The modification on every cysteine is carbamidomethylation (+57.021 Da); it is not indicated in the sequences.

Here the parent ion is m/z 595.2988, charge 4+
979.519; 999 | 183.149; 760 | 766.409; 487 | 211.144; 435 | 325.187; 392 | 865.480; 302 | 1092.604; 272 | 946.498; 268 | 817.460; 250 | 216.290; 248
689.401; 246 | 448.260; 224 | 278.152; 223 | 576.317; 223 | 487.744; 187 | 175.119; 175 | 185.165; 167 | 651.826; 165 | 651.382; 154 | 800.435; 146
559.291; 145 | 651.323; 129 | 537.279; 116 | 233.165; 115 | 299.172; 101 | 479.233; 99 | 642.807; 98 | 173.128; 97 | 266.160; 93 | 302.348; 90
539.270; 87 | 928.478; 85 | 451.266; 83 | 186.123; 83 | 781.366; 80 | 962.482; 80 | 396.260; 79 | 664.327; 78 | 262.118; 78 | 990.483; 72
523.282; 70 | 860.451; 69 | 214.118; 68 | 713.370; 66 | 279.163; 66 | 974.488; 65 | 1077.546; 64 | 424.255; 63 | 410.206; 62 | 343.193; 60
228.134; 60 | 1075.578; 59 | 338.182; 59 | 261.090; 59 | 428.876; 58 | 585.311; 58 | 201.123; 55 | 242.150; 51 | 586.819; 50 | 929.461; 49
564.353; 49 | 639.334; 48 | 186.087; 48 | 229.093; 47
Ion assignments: y_2 +MK at 278.152, y_4 +GI at 448.260, y_5 +Q at 576.317, y_6 +I at 689.401, y_7 +Q at 817.460, y_8 +E at 946.498, y_9 +M at 1077.546, y_9++ at 539.270, b_2 +HK at 266.160, b_5 +YGV at 585.311, b_7 +GA at 713.370, b_8 +F at 860.451, b_9 +N at 974.488, b_9++ at 487.744, b_10++ +V at 537.279, b_12++ +NN at 651.323, b_14++ +ME at 781.366, y_5-NH3 at 559.291, y_7-NH3 at 800.435, y_8-H2O at 928.478, y_8-NH3 at 929.461, b_9-NH3++ at 479.233, b_12-NH3++ at 642.807, internal-GVG at 214.118, internal-VGA at 228.134, internal-IQG at 299.172, b_12++ isotope at 651.826
Top hit: HKYGVGAFNVNNMEQIQGIMK
Assignment confidence: 99%
Modifications: none
Chemical formula: C104H164N30O30S2
Calculated monoisotopic mass: 2377.1671 Da
Intensity explained: 36%
Backbone bonds with an ion: 13 of 20
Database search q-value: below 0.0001
Protein match: fructose-bisphosphate aldolase (QR46_0069, A0A132P0R7)
Taxon: Giardia duodenalis
Observed mass: 2377.166 Da
Order taken from the database: H1-K2, Y3-V5, G6-A7, G18-I19, M20-K21

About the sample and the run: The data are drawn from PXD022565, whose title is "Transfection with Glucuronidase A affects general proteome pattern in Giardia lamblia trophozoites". The sample comes from Giardia duodenalis assemblage B. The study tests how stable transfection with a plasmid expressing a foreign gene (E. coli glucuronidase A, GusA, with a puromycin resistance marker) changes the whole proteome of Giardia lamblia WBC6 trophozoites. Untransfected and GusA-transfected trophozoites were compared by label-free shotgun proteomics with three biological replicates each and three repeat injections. Sample conditions: strain: WBC6; material: trophozoites; genotype: wild type (untransfected); medium: modified TYI-S-33. The digestion used trypsin. Fragmentation by HCD; spectra measured on Q Exactive HF.